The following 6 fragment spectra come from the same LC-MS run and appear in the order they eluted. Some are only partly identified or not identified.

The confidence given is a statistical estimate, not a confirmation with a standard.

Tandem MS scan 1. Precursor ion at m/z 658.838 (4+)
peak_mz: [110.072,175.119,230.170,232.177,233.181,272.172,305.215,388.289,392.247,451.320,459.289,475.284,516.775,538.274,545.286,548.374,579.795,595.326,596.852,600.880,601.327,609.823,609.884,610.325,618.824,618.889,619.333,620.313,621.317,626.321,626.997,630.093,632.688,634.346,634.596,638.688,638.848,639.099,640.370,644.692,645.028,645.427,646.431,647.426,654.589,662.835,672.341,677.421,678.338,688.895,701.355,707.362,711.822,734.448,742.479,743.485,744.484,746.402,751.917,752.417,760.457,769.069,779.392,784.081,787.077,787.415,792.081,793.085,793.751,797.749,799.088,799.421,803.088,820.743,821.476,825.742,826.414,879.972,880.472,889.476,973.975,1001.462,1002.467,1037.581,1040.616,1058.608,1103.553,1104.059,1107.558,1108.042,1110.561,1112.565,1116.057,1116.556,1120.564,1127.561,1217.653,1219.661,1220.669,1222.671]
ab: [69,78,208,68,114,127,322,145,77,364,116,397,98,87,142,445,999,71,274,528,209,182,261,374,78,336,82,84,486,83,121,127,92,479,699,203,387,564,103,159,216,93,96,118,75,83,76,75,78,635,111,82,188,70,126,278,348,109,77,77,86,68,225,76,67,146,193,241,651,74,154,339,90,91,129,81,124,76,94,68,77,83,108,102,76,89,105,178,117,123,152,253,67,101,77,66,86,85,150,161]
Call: [+304.2071]-GGSDGTPRGS[+79.9663]PSPASVSSGRK[+304.2071] 0.99
Formula: C93[13C]14H181N30[15N]4O40P
Calculated monoisotopic mass: 2631.3263 Da
Bond coverage: 10 of 20
From protein: Serine/threonine-protein kinase A-Raf (ARAF, P10398)
Location: 248-268
Fragment assignments:
579.795	b10-H3PO4++
634.596	p-H3PO4++++ 13C
688.895	y11++
621.317	b4+
634.346	p-H3PO4++++
451.320	y1+
305.215	tag ion
596.852	y9++
779.392	b6+
711.822	b12-H2O++
545.286	b9++
821.476	y5-NH3+
1107.558	y19++
640.370	y10++
516.775	b8++
646.431	y3-H2O+
678.338	b5+
752.417	y13-H3PO4++ 13C
751.917	y13-H3PO4++
654.589	p-NH3++++
734.448	y4-NH3+

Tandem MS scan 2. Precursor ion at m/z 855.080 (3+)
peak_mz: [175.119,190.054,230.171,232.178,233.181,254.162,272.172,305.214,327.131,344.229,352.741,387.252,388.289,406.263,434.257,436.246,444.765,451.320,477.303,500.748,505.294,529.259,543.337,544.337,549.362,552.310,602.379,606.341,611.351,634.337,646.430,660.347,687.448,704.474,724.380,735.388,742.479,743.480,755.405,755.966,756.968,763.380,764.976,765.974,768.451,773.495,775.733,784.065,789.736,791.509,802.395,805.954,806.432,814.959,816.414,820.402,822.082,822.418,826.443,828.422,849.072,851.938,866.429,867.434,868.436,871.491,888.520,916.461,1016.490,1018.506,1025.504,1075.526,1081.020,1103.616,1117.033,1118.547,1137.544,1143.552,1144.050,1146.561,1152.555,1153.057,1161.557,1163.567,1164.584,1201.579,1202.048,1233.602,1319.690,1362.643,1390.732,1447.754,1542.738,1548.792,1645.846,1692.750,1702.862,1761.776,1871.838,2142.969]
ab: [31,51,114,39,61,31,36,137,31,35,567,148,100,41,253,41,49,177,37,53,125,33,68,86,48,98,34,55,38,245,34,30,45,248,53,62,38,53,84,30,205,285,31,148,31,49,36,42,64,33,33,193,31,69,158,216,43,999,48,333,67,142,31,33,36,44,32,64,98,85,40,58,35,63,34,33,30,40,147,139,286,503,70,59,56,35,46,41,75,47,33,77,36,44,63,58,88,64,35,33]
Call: [+304.2071]-EAEEGPTGASESQDS[+79.9663]PRK[+304.2071] 0.99
Formula: C90[13C]14H170N25[15N]4O43P
Calculated monoisotopic mass: 2562.2096 Da
Bond coverage: 13 of 17
From protein: SH3 and PX domain-containing protein 2A (SH3PXD2A, Q5TCZ1)
Location: 533-550
Fragment assignments:
822.418	p-H3PO4+++
352.741	y3++
763.380	b4+
434.257	b1+
704.474	y3+
634.337	b3+
820.402	b5+
451.320	y1+
387.252	y4-H3PO4++
851.938	y14-H3PO4++
1146.561	b9+
305.214	tag ion
505.294	b2+
552.310	y7-H3PO4++
1016.490	y17-H3PO4++
1702.862	y14-H3PO4+
1018.506	b7+
1447.754	y11-H3PO4+
1319.690	y9-H3PO4+
849.072	p-H2O+++
916.461	y15-H3PO4++
1761.776	b15-H3PO4+
1103.616	y7-H3PO4+
1645.846	y13-H3PO4+
735.388	a4+
1075.526	b8+
1692.750	b14+
606.341	a3+
724.380	y11-H3PO4++
773.495	y4-H3PO4+
444.765	y5-H3PO4++
1362.643	b11+
687.448	y3-NH3+
1548.792	y12-H3PO4+
406.263	a1+
1233.602	b10+
477.303	a2+
344.229	y3-NH3++
1201.579	y7+
1390.732	y10-H3PO4+
802.395	b5-H2O+
888.520	y5-H3PO4+
254.162	internal PR
660.347	y9-H3PO4++

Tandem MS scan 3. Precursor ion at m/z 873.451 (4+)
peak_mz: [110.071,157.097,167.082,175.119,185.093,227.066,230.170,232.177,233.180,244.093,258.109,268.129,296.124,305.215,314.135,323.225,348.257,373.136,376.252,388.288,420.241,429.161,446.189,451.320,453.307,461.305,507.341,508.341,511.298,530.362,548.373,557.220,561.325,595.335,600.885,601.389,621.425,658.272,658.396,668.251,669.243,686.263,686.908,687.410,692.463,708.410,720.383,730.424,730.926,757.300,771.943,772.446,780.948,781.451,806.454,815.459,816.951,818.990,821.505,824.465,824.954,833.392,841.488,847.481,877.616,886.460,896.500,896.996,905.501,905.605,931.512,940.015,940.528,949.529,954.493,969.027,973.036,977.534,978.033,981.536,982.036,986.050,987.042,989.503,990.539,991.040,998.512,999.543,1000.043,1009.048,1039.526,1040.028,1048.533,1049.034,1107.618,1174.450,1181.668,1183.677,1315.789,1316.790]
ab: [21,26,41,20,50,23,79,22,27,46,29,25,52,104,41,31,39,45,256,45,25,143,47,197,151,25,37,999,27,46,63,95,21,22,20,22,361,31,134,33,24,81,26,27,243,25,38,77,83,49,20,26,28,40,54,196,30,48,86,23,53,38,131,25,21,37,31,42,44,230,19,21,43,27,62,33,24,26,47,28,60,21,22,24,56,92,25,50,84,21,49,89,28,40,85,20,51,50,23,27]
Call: [+304.2071]-APK[+304.2071]PPTDGSTS[+79.9663]PTSTPSEDQEALGK[+304.2071] 0.55; alternatively [+304.2071]-APK[+304.2071]PPTDGSTSPTST[+79.9663]PSEDQEALGK[+304.2071] 0.20; alternatively [+304.2071]-APK[+304.2071]PPTDGSTSPTS[+79.9663]TPSEDQEALGK[+304.2071] 0.10; alternatively [+304.2071]-APK[+304.2071]PPTDGSTSPTSTPS[+79.9663]EDQEALGK[+304.2071] 0.05
From protein: Lysine-specific demethylase 2B (KDM2B, Q8NHM5)
Location: 435-459
Fragment assignments for the leading candidate:
508.341	y2+
621.425	y3+
376.252	b1+
692.463	y4+
905.605	b3+
451.320	y1+
815.459	b11-H3PO4++
453.307	b3++
429.161	internal PSED
658.396	b7++
305.215	tag ion
557.220	internal PSEDQ
821.505	y5+
730.926	b9++ 13C
686.263	internal PSEDQE
730.424	b9++
954.493	b13-H2O++
296.124	internal PTD-H2O
185.093	internal PS
530.362	internal PK[+304.2071]
244.093	internal DQ
373.136	internal EDQ
167.082	internal PS-H2O
314.135	internal PTD
1049.034	b15-H2O++ 13C
781.451	b10++ 13C
348.257	a1+
258.109	internal QE
1048.533	b15-H2O++
780.948	b10++
1316.790	b7+ 13C
687.410	b8++ 13C
157.097	internal PS-CO
772.446	b10-H2O++ 13C
686.908	b8++
1315.789	b7+
601.389	b6++ 13C
877.616	a3+
600.885	b6++
771.943	b10-H2O++

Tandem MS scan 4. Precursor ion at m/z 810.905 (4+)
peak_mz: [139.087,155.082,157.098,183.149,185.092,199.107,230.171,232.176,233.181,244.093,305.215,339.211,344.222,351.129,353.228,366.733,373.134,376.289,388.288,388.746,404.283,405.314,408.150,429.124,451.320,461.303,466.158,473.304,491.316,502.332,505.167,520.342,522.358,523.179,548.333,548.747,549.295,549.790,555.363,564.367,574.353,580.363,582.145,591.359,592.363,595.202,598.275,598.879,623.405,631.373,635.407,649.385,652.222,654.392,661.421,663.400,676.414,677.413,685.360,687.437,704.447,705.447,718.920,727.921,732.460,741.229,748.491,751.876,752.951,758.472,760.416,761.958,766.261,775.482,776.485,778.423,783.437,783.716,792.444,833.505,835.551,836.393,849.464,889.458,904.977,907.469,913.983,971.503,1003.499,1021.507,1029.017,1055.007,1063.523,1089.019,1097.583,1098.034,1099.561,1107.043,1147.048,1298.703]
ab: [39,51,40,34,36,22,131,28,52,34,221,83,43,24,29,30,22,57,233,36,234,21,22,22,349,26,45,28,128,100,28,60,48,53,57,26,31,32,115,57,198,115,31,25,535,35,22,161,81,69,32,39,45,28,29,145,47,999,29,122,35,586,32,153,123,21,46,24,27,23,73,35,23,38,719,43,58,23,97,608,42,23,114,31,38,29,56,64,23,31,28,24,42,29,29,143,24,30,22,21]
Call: [+304.2071]-VSTLAGPSS[+79.9663]DDENEEESK[+304.2071]PEK[+304.2071] 0.80; alternatively [+304.2071]-VSTLAGPS[+79.9663]SDDENEEESK[+304.2071]PEK[+304.2071] 0.20
From protein: E3 ubiquitin-protein ligase HECTD1 (HECTD1, Q9ULT8)
Location: 624-644
Fragment assignments for the leading candidate:
677.413	y3+
776.485	b5+
833.505	b6+
705.447	b4+
592.363	b3+
451.320	y1+
404.283	b1+
305.215	tag ion
574.353	b3-H2O+
598.879	y5++
727.921	y7++
663.400	y6++
491.316	b2+
687.437	b4-H2O+
580.363	y2+
555.363	y4++
849.464	y9++
502.332	internal SK[+304.2071]-H2O
792.444	y8++
339.211	y3++
631.373	internal ESK[+304.2071]-H2O
971.503	y11++
520.342	internal SK[+304.2071]
783.437	y8-H2O++
564.367	a3+
376.289	a1+
913.983	y10++
155.082	internal GP
748.491	a5+
778.423	internal EESK[+304.2071]
1063.523	y13-H3PO4++
157.098	internal PS-CO
649.385	internal ESK[+304.2071]
904.977	y10-H2O++
185.092	internal PS
244.093	internal EN
718.920	y7-H2O++
582.145	internal PSS[+79.9663]DD
1107.043	y14-H3PO4++
1029.017	y12++
654.392	y6-H2O++
473.304	b2-H2O+
758.472	b5-H2O+
373.134	internal ENE

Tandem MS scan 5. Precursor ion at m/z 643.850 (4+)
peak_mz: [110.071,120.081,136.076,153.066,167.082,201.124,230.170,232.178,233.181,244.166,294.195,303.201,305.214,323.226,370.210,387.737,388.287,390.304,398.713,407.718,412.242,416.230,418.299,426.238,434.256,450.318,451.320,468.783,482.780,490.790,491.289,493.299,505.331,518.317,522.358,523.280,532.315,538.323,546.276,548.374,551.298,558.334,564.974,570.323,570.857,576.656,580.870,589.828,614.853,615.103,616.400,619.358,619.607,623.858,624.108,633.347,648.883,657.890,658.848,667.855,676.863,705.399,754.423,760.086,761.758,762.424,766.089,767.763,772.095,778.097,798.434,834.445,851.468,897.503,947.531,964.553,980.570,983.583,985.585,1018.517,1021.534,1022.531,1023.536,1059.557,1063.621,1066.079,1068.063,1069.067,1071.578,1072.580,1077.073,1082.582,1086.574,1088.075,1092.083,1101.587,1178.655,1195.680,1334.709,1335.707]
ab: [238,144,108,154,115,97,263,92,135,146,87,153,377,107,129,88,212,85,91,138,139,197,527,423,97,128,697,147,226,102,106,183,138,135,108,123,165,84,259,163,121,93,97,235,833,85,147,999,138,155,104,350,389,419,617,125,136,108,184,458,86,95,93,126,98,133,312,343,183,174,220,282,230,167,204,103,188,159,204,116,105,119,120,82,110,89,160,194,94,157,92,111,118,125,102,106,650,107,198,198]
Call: [+304.2071]-RNFELVDSS[+79.9663]PC[+57.0215]K[+304.2071]K[+304.2071] 0.98
Formula: C91[13C]21H186N23[15N]6O34PS
Calculated monoisotopic mass: 2571.3702 Da
Bond coverage: 7 of 12
From protein: Serine/threonine-protein kinase greatwall (MASTL, Q96GX5)
Location: 445-457
Fragment assignments:
589.828	b7++
570.857	y4++
451.320	y1+
1178.655	b7+
667.855	b9-H3PO4++
426.238	b4++
619.607	p-H3PO4++++ 13C
305.214	tag ion
619.358	p-H3PO4++++
834.445	b4-NH3+
851.468	b4+
482.780	b5++
947.531	b5-NH3+
1334.709	b9-H3PO4+
1335.707	b9-H3PO4+ 13C
532.315	b6++
120.081	immonium F
648.883	y6-H3PO4++
633.347	b8++
1063.621	b6+
964.553	b5+
705.399	b3-NH3+
558.334	b2-NH3+

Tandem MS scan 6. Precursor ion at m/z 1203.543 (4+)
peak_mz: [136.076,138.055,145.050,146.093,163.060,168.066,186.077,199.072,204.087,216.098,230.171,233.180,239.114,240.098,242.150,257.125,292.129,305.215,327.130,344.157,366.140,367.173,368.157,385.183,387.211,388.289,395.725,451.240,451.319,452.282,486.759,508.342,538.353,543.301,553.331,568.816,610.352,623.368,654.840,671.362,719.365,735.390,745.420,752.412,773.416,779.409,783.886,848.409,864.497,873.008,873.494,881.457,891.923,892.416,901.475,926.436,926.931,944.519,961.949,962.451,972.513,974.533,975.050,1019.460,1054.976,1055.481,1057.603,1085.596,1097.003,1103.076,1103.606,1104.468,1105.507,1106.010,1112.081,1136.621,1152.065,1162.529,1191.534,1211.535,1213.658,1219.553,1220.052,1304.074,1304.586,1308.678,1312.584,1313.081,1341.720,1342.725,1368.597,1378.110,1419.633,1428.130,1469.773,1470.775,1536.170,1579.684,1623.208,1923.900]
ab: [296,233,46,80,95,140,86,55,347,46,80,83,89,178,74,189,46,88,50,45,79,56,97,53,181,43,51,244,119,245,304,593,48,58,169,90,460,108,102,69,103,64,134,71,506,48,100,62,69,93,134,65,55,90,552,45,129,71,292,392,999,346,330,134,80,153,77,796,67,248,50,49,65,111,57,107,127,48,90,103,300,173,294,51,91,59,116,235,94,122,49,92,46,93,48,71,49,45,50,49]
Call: [+304.2071]-FTGYQAIQQQSSSETEGEGGNTADAS[+79.9663]SEEEGDRVEEDGK[+304.2071] 0.85; alternatively [+304.2071]-FTGYQAIQQQSSSETEGEGGNTADASS[+79.9663]EEEGDRVEEDGK[+304.2071] 0.10
Formula: C181[13C]14H303N50[15N]4O85P
Calculated monoisotopic mass: 4810.1136 Da
Bond coverage: 21 of 38
From protein: Hepatoma-derived growth factor-related protein 3 (HDGFL3, Q9Y3E1)
Location: 96-134
Fragment assignments for the leading candidate:
972.513	b6+
1085.596	b7+
508.342	y2+
901.475	b5+
773.416	b4+
610.352	b3+
962.451	y15-H3PO4++ 13C
1213.658	b8+
136.076	immonium Y
1220.052	y21-H3PO4++ 13C
961.949	y15-H3PO4++
452.282	b1+
1313.081	y23-H3PO4++ 13C
257.125	internal QQ
1219.553	y21-H3PO4++
553.331	b2+
1055.481	y17-H3PO4++ 13C
745.420	a4+
1019.460	y16-H3PO4++
1342.725	b9+ 13C
451.319	y1+
1312.584	y23-H3PO4++
1106.010	y18-H3PO4++ 13C
623.368	y3+
1136.621	y7+
719.365	y10++
654.840	y9++
783.886	y11++
1341.720	b9+
568.816	y7++
305.215	tag ion
1054.976	y17-H3PO4++
1057.603	a7+
242.150	internal IQ
944.519	a6+
752.412	y4+
1470.775	b10+ 13C
881.457	y5+
1105.507	y18-H3PO4++
735.390	y4-NH3+
848.409	y12++
1308.678	y9+
891.923	y13++
385.183	internal QQQ
1162.529	y19-H3PO4++
1469.773	b10+
216.098	internal QS
292.129	internal YQ
344.157	internal QQS
926.436	y14-H3PO4++

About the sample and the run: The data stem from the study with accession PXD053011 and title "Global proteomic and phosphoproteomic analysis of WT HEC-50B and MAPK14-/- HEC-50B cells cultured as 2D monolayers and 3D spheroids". The biological source of the sample is Homo sapiens. Conditions of this sample: strain: HEC-50B; material: cells; time: 12 days culture; extract: phosphopeptides (Fe-NTA enrichment); mixed conditions: wild type and MAPK14 knockout, 2D monolayer and 3D spheroid; fraction: 3. Proteins were subjected to digestion with trypsin. Data were collected with HCD fragmentation on Orbitrap Exploris 480.